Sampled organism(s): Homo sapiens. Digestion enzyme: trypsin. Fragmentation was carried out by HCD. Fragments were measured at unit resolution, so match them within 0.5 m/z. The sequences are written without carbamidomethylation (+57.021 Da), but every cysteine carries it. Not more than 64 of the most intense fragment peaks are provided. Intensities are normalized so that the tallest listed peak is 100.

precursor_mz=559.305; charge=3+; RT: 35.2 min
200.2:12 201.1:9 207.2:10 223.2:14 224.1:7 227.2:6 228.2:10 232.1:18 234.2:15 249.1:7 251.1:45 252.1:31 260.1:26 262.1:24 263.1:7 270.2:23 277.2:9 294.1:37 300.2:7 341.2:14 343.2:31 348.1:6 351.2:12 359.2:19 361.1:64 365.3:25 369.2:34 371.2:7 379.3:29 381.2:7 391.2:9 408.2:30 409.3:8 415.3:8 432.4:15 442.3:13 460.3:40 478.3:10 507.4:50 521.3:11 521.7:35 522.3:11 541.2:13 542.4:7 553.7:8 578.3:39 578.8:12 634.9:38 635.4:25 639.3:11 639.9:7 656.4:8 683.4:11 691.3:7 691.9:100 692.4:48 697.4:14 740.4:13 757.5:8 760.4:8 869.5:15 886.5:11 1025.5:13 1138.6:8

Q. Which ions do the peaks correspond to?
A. y6^2+ (300.2), y7 +G (656.4), y8 +T (757.5), y8^2+ (379.3), y9 +E (886.5), y11^2+ +GV (522.3), y12^2+ +L (578.3), y13^2+ +I (634.9), y15^2+ +HN (760.4), b2 +(+43.01)-LH (294.1), b3 +N (408.2), b4 +I (521.3), b8^2+ (460.3), y14^2+ or b6 (691.9), precursor-18^3+ (553.7), b3 13C (409.3)

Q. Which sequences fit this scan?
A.
* (+43.01)-LHNILGVETGGPGGRR, probability 85%

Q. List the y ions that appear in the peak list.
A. y6, y7, y8, y9, y11, y12, y13 and y15.

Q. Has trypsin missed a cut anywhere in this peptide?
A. No cut occurred after R15, so the count is 1.

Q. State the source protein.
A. Dual specificity tyrosine-phosphorylation-regulated kinase 1A (DYRK1A, Q13627), residues 423 to 438.

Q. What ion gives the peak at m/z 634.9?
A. m/z 634.9 is y13^2+: the last 13 residues (ILGVETGGPGGRR), charge 2+.